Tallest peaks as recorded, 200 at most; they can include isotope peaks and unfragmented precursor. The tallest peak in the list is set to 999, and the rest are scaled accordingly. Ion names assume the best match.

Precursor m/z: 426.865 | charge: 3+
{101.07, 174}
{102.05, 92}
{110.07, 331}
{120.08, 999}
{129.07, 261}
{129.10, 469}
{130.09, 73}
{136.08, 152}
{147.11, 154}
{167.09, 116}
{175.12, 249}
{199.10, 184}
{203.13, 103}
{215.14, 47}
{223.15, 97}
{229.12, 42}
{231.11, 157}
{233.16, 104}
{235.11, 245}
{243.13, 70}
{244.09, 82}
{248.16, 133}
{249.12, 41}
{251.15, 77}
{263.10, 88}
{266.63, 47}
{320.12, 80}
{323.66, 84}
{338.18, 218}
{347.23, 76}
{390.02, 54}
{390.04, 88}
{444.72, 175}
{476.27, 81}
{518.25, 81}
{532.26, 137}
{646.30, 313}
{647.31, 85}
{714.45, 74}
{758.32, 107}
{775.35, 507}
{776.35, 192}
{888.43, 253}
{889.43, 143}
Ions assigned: imm(F) (120.08); y5 (775.35); imm(H) (110.07); y4 (646.30); b2 (129.07); y6 (888.43); y1 (175.12); internal DF-CO (235.11); y2 (338.18); y5 isotope (776.35); y6++ (444.72); a2 (101.07); imm(Y) (136.08); y6 isotope (889.43); y3 (532.26); y5-NH3 (758.32); imm(E) (102.05); internal DF (263.10); y4 isotope (647.31); y4++ (323.66); b3 (244.09); y7++ (518.25); internal GDF (320.12); internal LE (243.13); internal LE-CO (215.14); y3++ (266.63)
Sequence: AGDFLENH[Carbamidomethyl]YR
Certainty: strong, 90%
Could also be: -
Elemental formula: C56H79N17O18; Calculated monoisotopic mass: 1277.5789 Da; Share of listed intensity explained: 71%; Observed mass: 1277.573 Da; Order not shown by the fragments: A1-G2

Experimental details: The sample originates from Bos taurus. Experimental condition: strain: TBL20 (BL20 infected with Theileria annulata Hissar); material: extracellular vesicles from culture supernatant; treatment: Theileria annulata infection; time: 12 hours conditioning; medium: RPMI with 20% EV-depleted fetal calf serum; extract: ultracentrifugation EV pellet, tryptic digest. Digestion: trypsin. Mass spectrometer: Q Exactive.